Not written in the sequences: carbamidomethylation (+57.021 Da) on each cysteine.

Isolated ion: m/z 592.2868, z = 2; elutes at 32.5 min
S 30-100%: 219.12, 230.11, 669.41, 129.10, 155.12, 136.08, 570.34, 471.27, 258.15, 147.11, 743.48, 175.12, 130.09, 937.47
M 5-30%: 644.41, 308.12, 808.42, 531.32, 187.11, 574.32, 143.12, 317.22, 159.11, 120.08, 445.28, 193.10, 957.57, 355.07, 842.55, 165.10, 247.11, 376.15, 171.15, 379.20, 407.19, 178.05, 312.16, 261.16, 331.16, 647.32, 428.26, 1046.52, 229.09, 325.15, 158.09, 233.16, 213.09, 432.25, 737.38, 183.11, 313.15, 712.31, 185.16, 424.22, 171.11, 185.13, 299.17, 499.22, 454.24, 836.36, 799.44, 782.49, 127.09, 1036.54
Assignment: M(ox)VEAYEQGLK, probability 0.99
Mods: oxidation on M1
Formula: C51H82N12O18S
Precursor error: -0.0 ppm
Explained intensity: 35%
Cleavages seen: 8 of 9
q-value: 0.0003
Explained peaks:
147.11 → y1
317.22 → y3
445.28 → y4
574.32 → y5
737.38 → y6
808.42 → y7
937.47 → y8
1036.54 → y9
247.11 → b2
376.15 → b3
129.10 → y1-H2O
130.09 → y1-NH3
428.26 → y4-NH3
183.11 → b2-CH4SO
312.16 → b3-CH4SO
219.12 → a2
299.17 → QGL internal
136.08 → imm Y

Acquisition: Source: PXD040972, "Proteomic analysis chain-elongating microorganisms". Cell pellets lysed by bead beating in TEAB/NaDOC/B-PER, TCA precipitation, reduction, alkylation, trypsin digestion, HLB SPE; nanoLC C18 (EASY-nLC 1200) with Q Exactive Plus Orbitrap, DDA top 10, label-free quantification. Recorded for this sample: organism: Clostridium kluyveri-dominated enrichment culture; material: cell pellet; medium: mineral medium. The enzyme used for digestion was trypsin. Fragmented using HCD.